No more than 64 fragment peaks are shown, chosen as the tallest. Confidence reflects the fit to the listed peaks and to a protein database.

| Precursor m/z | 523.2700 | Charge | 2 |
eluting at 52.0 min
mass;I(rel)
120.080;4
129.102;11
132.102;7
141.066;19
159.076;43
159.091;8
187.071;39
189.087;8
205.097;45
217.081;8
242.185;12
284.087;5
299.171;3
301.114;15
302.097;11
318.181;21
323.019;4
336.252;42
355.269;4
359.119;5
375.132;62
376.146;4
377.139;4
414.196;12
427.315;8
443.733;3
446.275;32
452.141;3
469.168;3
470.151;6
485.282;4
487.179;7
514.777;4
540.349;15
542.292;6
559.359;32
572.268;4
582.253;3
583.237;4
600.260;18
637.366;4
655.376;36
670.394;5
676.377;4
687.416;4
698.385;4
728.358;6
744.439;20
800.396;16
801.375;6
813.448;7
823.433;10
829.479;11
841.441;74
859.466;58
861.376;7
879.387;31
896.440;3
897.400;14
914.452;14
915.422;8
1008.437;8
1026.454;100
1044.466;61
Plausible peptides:
1. GEDGQIKIW: 99%
Mods: none
Matched intensity: 49%
Bonds covered: 7 of 8
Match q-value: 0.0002
Protein match: Intraflagellar transport protein 80 homolog (IFT80, Q9P2H3)
Location: 125-133
Organism: Homo sapiens
Measured neutral mass: 1044.525 Da
Peak annotations: 205.10: y1, 318.18: y2, 446.28: y3, 559.36: y4, 687.42: y5, 744.44: y6, 859.47: y7, 187.07: b2, 302.10: b3, 359.12: b4, 487.18: b5, 600.26: b6, 728.36: b7, 841.44: b8, 670.39: y5-NH3, 284.09: b3-H2O, 469.17: b5-H2O, 470.15: b5-NH3, 582.25: b6-H2O, 583.24: b6-NH3, 823.43: b8-H2O, 159.08: a2, 572.27: a6, 813.45: a8, 242.19: int. IK, 299.17: int. GQI, 301.11: int. DGQ, 355.27: int. IKI, 414.20: int. DGQI, 159.09: imm W

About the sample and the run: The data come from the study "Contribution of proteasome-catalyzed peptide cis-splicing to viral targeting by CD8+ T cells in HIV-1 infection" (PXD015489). Taxonomy: Homo sapiens. Experimental condition: strain: C8166; material: T cell line cells; treatment: HIV-1 IIIB infection; extract: HLA class I-bound peptides (W6/32 immunoprecipitation). Digestion enzyme: none used. The instrument in this experiment was Orbitrap Fusion Lumos.